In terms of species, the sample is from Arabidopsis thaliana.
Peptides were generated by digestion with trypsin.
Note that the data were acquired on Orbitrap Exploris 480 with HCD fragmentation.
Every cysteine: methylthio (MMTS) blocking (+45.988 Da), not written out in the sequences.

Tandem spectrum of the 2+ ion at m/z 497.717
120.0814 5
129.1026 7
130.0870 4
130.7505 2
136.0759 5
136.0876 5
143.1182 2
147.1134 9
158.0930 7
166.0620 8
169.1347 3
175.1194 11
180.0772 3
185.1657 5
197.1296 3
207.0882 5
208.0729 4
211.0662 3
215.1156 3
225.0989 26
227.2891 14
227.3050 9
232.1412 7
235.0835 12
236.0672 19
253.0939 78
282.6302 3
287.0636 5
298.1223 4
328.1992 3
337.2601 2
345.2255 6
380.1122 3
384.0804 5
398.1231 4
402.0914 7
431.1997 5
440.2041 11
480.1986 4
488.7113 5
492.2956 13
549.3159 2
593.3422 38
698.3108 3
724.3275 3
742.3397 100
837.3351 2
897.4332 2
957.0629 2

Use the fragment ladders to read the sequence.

The precursor, m/z 497.717 with charge state 2+, has neutral mass 993.419 Da.

y series, reading in from the C-terminus, initial value water plus a proton (19.018):
y1 175.1194: +156.1016 = R
y2 232.1412: +57.0218 = G
y3 345.2255: +113.0843 = L/I
y4 492.2956: +147.0701 = F
y5 593.3422: +101.0466 = T
y6 742.3397: +148.9975 = C(+45.99)
MH+ exceeds the last y ion by 252.09, corresponding to maybe D + H; order not shown

For the b series, read from the N-terminus and start from a proton (1.007):
b2 253.0939: +252.0866 = maybe D + H; order not shown
b3 402.0914: +148.9975 = C(+45.99)

That gives [252.0866 Da]CTFLGR; these steps do not settle the rest. Leu and Ile weigh the same, so both are written L.

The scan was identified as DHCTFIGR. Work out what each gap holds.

252.0866 Da is DH, whose residues add up to 252.086.
Total: 993.416 Da calculated, 993.419 Da from the precursor.

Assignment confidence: 0.99
Peak labels: y1+ +R (175.1194), y2+ +G (232.1412), y3+ +I (345.2255), y4+ +F (492.2956), y5+ +T (593.3422), y6+ +C (742.3397), y7++ +H (440.2041), b2+ +DH (253.0939), b3+ +C (402.0914), y1-NH3+ (158.0930), y2-NH3+ (215.1156), y3-NH3+ (328.1992), y6-H2O+ (724.3275), y7-H2O++ (431.1997), b2-H2O+ (235.0835), b3-H2O+ (384.0804), a2+ (225.0989), precursor-H2O++ (488.7113), int. HC (287.0636), int. CTF-H2O (380.1122), int. CTF (398.1231), immonium F (120.0814)